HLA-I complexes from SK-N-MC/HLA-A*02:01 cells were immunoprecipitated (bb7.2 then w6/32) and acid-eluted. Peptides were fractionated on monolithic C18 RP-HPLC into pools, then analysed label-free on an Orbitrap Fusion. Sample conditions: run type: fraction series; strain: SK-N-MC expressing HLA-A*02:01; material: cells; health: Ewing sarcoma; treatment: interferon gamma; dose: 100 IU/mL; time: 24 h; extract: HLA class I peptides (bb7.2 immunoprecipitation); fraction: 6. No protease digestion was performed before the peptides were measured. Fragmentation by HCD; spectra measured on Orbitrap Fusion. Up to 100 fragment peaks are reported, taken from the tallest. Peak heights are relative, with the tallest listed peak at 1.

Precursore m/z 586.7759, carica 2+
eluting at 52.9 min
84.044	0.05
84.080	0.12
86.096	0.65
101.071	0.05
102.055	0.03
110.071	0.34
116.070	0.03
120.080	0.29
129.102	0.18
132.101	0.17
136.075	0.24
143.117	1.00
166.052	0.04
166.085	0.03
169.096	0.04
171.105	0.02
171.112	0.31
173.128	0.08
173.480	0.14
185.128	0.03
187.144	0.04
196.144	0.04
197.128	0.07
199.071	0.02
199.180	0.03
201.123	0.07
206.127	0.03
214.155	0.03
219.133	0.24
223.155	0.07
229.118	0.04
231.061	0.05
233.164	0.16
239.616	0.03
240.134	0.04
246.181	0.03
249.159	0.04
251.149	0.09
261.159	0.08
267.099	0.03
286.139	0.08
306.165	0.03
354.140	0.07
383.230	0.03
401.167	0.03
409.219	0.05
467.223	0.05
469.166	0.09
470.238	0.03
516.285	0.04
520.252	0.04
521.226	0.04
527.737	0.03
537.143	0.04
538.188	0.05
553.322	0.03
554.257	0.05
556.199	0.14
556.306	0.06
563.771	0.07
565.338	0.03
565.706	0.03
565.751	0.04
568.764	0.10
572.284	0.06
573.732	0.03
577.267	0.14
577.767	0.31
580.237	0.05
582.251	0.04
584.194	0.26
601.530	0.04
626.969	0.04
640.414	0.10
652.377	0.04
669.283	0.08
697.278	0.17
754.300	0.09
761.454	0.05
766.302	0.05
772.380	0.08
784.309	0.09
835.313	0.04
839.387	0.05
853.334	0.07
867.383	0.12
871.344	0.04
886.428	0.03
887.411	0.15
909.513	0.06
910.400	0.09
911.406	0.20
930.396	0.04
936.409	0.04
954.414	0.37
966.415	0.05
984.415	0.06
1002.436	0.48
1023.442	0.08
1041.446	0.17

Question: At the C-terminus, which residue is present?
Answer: The residue is leucine or isoleucine (L/I).

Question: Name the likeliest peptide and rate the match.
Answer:
1. GLDDSEHISSI (prob. 99%)

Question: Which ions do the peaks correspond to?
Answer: 132.10 is y1; 219.13 is y2; 306.17 is y3; 556.31 is y5; 772.38 is y7; 887.41 is y8; 1002.44 is y9; 171.11 is b2; 286.14 is b3; 401.17 is b4; 754.30 is b7; 867.38 is b8; 954.41 is b9; 1041.45 is b10; 521.23 is b10++; 201.12 is y2-H2O; 984.42 is y9-H2O; 936.41 is b9-H2O; 1023.44 is b10-H2O; 143.12 is a2; 839.39 is a8; 577.77 is parent-H2O++; 223.16 is int. HI-CO; 229.12 is int. LD; 231.06 is int. DD; 251.15 is int. HI; 354.14 is int. SEH; 467.22 is int. SEHI; 469.17 is int. DSEH; 84.04 is imm(E-H2O); 86.10 is imm(L/I); 102.06 is imm(E); 110.07 is imm(H)

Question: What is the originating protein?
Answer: Shugoshin 2 (SGO2, Q562F6), residues 218 to 228.

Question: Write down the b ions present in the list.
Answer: b2, b3, b4, b7, b8, b9 and b10.

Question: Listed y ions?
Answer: y1, y2, y3, y5, y7, y8 and y9.

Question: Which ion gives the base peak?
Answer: The peak at m/z 143.117 is a2: the first 2 residues (GL), charge 1+, minus CO.